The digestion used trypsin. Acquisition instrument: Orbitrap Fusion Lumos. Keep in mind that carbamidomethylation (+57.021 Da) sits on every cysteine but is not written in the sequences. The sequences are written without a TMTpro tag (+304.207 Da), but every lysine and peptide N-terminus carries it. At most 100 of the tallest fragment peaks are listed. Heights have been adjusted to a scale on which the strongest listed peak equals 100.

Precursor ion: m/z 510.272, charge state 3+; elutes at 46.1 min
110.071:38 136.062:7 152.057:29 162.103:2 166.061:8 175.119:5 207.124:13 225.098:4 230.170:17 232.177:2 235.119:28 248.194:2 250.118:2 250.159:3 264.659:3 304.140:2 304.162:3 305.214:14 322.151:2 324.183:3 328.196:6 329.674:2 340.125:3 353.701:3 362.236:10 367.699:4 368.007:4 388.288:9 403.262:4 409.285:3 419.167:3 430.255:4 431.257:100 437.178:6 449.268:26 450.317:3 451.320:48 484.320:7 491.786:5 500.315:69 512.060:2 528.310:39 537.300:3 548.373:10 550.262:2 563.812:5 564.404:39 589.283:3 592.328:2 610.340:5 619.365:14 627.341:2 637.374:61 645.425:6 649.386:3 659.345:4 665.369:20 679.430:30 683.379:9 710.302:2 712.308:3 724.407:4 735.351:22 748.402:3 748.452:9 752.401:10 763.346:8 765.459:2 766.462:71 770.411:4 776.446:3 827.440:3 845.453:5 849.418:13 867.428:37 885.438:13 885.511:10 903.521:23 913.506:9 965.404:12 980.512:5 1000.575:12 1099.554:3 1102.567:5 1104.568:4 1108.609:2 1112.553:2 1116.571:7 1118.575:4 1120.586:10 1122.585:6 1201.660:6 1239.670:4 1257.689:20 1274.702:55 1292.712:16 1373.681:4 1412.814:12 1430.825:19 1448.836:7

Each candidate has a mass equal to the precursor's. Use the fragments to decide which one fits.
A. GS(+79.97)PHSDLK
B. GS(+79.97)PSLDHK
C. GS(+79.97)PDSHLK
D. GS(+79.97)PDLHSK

Candidate A.

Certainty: very high
Peak assignments: y1 at 451.320 | y2 at 564.404 | y3 at 679.430 | y4 at 766.462 | y5 at 903.521 | y6 at 1000.575 | b1 at 362.236 | b4 at 763.346 | b6 at 965.404 | y4-H2O at 748.452 | y5-H2O at 885.511 | y6-H2O^2+ at 491.786 | b2-H3PO4 at 431.257 | b3-H3PO4 at 528.310 | b4-H3PO4 at 665.369 | b5-H3PO4 at 752.401 | b6-H3PO4 at 867.428 | b7-H3PO4 at 980.512 | a4 at 735.351 | int PH-CO at 207.124 | int HS at 225.098 | int PH at 235.119 | int PHS-H2O at 304.140 | int PHS at 322.151 | int HSD at 340.125 | int PHSD at 437.178 | int PHSDL at 550.262 | imm. H at 110.071 | tag ion at 305.214